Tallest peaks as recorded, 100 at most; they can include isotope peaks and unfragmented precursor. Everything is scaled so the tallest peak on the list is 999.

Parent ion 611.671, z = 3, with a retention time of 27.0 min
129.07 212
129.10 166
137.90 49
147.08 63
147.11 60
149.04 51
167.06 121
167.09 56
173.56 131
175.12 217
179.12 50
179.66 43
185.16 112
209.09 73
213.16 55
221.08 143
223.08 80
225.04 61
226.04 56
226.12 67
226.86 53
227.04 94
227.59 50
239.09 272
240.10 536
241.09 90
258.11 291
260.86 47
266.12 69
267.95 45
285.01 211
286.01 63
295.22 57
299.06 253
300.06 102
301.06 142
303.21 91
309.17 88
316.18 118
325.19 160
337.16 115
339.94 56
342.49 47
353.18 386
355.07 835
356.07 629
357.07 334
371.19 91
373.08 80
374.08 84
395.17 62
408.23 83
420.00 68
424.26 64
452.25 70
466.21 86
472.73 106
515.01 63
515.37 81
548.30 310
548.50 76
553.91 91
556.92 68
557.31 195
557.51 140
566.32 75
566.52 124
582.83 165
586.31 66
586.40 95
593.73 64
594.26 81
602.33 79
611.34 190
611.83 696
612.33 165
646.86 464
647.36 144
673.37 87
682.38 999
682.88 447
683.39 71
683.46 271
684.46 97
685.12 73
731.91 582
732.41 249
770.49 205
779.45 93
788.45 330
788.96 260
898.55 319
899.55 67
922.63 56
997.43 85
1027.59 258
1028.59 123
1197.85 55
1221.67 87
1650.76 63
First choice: EQLVAAGHEQSPAIVKR
Estimated confidence: 99%
Chemical formula: C79H133N25O25
Calculated monoisotopic mass: 1831.9904 Da
Measured neutral mass: 1831.991 Da
Residues whose order the peaks leave open: E1-Q2, I14-V15
Annotated peaks:
- AG internal, 129.07
- y1, 175.12
- LV-CO internal, 185.16
- LV internal, 213.16
- b2-H2O, 240.10
- b2, 258.11
- AGH internal, 266.12
- y2, 303.21
- AAGH internal, 337.16
- b3-H2O, 353.18
- b3, 371.19
- HEQ internal, 395.17
- b4-H2O, 452.25
- y4, 515.37
- y10(2+), 582.83
- y5, 586.40
- y11-H2O(2+), 602.33
- y12(2+), 646.86
- y12(2+) isotope, 647.36
- y13-H2O(2+), 673.37
- y13(2+), 682.38
- y13(2+) isotope, 682.88
- y6, 683.46
- y6 isotope, 684.46
- y14(2+), 731.91
- y14(2+) isotope, 732.41
- y7, 770.49
- y15-H2O(2+), 779.45
- y15(2+), 788.45
- y15(2+) isotope, 788.96
- y8, 898.55
- y8 isotope, 899.55
- y9, 1027.59
- y9 isotope, 1028.59
- y11, 1221.67

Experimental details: Proteolysis: trypsin. Instrument used: Orbitrap Fusion.